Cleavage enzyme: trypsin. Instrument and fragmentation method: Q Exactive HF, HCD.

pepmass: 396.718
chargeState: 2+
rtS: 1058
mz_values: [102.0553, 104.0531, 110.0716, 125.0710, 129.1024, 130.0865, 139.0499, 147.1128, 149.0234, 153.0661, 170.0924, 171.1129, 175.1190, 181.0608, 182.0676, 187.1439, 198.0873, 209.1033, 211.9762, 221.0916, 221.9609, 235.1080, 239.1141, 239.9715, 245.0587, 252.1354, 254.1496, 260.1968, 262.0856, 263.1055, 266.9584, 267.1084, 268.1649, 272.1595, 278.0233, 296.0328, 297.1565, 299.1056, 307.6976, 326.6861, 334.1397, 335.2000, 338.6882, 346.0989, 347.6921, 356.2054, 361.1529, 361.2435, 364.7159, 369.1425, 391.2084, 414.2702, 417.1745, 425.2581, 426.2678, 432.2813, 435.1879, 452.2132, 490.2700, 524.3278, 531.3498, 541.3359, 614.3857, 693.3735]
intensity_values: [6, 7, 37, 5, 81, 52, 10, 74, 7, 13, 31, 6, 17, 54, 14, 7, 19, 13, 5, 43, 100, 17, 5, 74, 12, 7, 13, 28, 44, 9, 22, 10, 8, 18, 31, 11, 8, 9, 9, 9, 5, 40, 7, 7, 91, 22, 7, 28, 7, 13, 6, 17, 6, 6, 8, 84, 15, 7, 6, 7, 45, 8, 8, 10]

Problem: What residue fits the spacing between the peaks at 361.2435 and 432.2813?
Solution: Here the gap is 71.0378, a match for alanine (A) with its residue mass of 71.0371.

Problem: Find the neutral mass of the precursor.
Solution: Evaluating 2 × (m/z − 1.00728) gives 791.421 Da.

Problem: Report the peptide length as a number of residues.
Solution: Residues: 7.

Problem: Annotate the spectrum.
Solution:
| m/z | ion |
|---|---|
| 147.1128 | y1 |
| 260.1968 | y2 |
| 361.2435 | y3 |
| 432.2813 | y4 |
| 531.3498 | y5 |
| 262.0856 | b2 |
| 361.1529 | b3 |
| 129.1024 | y1-18 |
| 130.0865 | y1-17 |
| 414.2702 | y4-18 |
| 614.3857 | y6-64 |
| 198.0873 | b2-64 |
| 245.0587 | b2-17 |
| 297.1565 | b3-64 |
| 364.7159 | p-64(2+) |
| 254.1496 | int VAT-18 |
| 272.1595 | int VAT |
| 104.0531 | imm(M) |

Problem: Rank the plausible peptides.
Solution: NM[Oxidation]VATLK (confidence 99%)

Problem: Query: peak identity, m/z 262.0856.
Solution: m/z 262.0856: b2, the first 2 residues (NM), charge 1+.